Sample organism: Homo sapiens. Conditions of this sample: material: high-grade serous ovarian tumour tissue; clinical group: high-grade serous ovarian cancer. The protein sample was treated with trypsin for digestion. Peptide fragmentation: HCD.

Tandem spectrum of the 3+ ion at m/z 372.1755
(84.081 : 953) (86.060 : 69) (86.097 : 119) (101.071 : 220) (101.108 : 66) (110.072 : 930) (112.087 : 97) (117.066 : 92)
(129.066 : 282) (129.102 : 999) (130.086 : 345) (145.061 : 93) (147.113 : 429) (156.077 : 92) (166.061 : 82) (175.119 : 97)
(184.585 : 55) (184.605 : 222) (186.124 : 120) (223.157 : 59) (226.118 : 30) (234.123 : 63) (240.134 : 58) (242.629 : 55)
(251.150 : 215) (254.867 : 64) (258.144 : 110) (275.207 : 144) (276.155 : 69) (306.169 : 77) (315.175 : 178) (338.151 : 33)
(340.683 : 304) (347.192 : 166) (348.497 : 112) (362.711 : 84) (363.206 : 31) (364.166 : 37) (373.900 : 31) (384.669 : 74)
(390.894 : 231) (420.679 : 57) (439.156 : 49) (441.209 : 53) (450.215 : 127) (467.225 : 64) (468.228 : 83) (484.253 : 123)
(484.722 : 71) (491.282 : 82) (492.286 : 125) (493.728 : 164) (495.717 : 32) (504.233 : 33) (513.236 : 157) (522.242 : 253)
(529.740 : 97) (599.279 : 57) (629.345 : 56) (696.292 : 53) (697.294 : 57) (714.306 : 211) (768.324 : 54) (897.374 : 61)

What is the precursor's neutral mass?
Neutral mass: 1113.505 Da; formula: (m/z − 1.00728) × 3.

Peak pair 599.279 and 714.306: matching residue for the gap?
The separation is 115.027, consistent with asparagine (N) with deamidation at residue mass 115.027.

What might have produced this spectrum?
AGSGKN(+0.98)DHAEK
How sure: confident, 99%

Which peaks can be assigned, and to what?
147.113 -> y1, 276.155 -> y2, 347.192 -> y3, 484.253 -> y4, 242.629 -> y4 2+, 599.279 -> y5, 714.306 -> y6, 450.215 -> y8 2+, 493.728 -> y9 2+, 522.242 -> y10 2+, 348.497 -> y10 3+, 129.066 -> b2, 768.324 -> b8, 384.669 -> b8 2+, 129.102 -> y1-H2O, 130.086 -> y1-NH3, 258.144 -> y2-H2O, 467.225 -> y4-NH3, 696.292 -> y6-H2O, 441.209 -> y8-H2O 2+, 484.722 -> y9-H2O 2+, 513.236 -> y10-H2O 2+, 101.071 -> a2, 117.066 -> int. GS-CO, 145.061 -> int. GS, 186.124 -> int. GK, 439.156 -> int. N(+0.98)DHA, 84.081 -> immonium K-NH3, 101.108 -> immonium K, 110.072 -> immonium H